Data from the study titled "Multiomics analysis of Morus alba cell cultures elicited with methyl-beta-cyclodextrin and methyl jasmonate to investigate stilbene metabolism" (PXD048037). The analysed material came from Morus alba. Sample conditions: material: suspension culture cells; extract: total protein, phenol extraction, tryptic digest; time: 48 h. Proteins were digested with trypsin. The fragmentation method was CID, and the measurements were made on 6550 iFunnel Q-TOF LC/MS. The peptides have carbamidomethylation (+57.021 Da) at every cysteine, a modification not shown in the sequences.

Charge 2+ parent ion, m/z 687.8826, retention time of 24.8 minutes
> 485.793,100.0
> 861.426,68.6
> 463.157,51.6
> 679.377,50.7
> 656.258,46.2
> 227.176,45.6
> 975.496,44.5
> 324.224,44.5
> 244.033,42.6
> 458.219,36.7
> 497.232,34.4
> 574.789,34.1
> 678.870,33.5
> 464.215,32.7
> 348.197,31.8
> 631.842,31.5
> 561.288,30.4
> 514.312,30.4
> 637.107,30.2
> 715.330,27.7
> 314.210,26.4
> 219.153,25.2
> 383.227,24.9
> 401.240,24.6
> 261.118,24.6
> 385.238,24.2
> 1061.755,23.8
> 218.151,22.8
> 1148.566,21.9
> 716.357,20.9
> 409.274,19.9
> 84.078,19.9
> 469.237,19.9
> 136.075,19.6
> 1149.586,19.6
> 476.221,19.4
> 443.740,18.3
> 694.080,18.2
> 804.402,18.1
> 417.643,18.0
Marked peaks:
ion	m/z
y2	218.151
b2	227.176
b3	314.210
b4-H2O	383.227
b4	401.240
y4-H2O	458.219
y10^2+	574.789
precursor-H2O^2+	678.870
precursor-NH3^2+	679.377
y7	861.426
y10	1148.566
Best hit: ILSSIEQKEEAK
Probability: 90%
Mass error: +7.6 ppm
Share of listed intensity explained: 30%
Cleavages seen: 5 of 11
Neutral mass: 1373.751 Da
Order not shown by the fragments: E6-E10, A11-K12